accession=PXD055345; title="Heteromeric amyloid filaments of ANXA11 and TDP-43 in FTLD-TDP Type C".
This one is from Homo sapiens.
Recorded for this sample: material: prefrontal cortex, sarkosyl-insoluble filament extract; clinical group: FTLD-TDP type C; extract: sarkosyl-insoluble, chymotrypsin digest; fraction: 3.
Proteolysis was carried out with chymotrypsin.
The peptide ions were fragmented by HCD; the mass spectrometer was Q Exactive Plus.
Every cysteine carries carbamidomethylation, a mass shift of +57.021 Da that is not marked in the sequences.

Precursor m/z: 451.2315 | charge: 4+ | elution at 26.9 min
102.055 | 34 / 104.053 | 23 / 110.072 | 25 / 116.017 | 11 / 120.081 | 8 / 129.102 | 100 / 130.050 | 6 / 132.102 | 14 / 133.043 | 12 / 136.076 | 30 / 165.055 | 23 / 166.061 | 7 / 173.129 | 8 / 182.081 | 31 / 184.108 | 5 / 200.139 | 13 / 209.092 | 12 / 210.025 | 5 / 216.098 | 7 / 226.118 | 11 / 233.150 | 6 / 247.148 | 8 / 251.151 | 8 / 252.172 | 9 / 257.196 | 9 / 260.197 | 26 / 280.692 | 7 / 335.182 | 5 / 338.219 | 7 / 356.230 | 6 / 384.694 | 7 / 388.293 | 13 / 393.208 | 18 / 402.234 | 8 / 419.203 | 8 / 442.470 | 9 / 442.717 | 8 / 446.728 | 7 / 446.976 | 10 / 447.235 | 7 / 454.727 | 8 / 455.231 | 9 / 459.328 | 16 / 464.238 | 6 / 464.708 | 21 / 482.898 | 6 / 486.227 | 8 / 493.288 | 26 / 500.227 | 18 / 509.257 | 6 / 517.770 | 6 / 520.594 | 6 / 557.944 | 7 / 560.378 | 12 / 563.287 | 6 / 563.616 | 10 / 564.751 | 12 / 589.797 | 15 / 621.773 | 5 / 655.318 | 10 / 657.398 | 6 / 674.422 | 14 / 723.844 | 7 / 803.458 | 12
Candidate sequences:
  NKIHMGSCAENTAKKL (confident)
Monoisotopic mass: 1800.8975 Da
Mass error: -0.3 ppm
Share of listed intensity explained: 56%
Source protein: Acetyl-CoA acetyltransferase, mitochondrial (ACAT1, P24752)
Residues: 189-204
Protein's organism: Homo sapiens
Residues whose order the peaks leave open: G6-S7
Peak labels:
102.06 imm. E
104.05 imm. M
110.07 imm. H
132.10 y1
133.04 imm. C(cam)
200.14 int(AK)
216.10 int(NT)
226.12 b2-NH3
247.15 b4++
251.15 int(IH)
257.20 int(KK)
260.20 y2
280.69 y5++
338.22 b3-H2O
356.23 b3
384.69 b7++
388.29 y3
402.23 y7++
446.73 prec-H2O++++
446.98 prec-NH3++++
459.33 y4
464.71 b8++
482.90 y13+++
493.29 b4
500.23 b9++
509.26 y9-NH3++
517.77 y9++
520.59 y14+++
560.38 y5
563.29 y15+++
564.75 b10++
589.80 y11++
621.77 b11++
655.32 y12++
657.40 y6-NH3
674.42 y6
723.84 y13++
803.46 y7